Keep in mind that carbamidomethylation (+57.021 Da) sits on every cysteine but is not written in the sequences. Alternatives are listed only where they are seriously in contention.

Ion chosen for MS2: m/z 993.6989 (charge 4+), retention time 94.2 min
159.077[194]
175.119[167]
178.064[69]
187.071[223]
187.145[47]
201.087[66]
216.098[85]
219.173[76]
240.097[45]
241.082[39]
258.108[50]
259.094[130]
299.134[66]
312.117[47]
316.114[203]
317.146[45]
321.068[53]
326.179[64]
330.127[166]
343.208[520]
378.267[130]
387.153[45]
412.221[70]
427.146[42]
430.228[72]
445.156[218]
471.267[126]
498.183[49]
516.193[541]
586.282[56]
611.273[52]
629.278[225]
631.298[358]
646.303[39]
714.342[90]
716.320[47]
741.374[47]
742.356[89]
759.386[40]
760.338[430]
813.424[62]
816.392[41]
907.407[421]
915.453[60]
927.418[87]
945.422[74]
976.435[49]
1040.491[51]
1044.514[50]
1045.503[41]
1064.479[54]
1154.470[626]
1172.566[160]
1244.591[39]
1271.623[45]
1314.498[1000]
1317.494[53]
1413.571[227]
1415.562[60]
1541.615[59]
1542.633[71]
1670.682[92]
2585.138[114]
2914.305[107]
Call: DAEEAISQTIDTIVDMIKNN[Deamidated]VEQVCCSFECQPAR [60%]; else DAEEAISQTIDTIVDMIKN[Deamidated]NVEQVCCSFECQPAR [25%]
Protein: Collagen alpha-1(VI) chain (COL6A1, P12109)
Position in protein: 223-256
Precursor neutral mass: 3970.766 Da
Labelled peaks for the leading candidate: y1 (175.119), y3 (343.208), y4 (471.267), y5 (631.298), y6 (760.338), y7 (907.407), y9 (1154.470), y10 (1314.498), y11 (1413.571), y12 (1541.615), y13 (1670.682), y21 (2585.138), y24 (2914.305), b2 (187.071), b3 (316.114), b4 (445.156), b5 (516.193), b6 (629.278), b9 (945.422), b19++ (1044.514), y3-NH3 (326.179), y8-H2O (976.435), b4-H2O (427.146), b5-H2O (498.183), b6-H2O (611.273), b10-H2O (1040.491), a2 (159.077), internal-AE (201.087), internal-SQ (216.098), internal-EQ-H2O (240.097), internal-EE-H2O (241.082), internal-EQ (258.108), internal-EE (259.094), internal-SQT-H2O (299.134), internal-AEE-H2O (312.117), internal-SQT (317.146), internal-CC (321.068), internal-AEE (330.127), internal-ISQT (430.228)

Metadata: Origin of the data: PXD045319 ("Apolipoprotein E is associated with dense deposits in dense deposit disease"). Source organism: Homo sapiens. Sample conditions: material: laser-microdissected glomeruli (FFPE kidney biopsy); clinical group: dense deposit disease. enzyme=trypsin.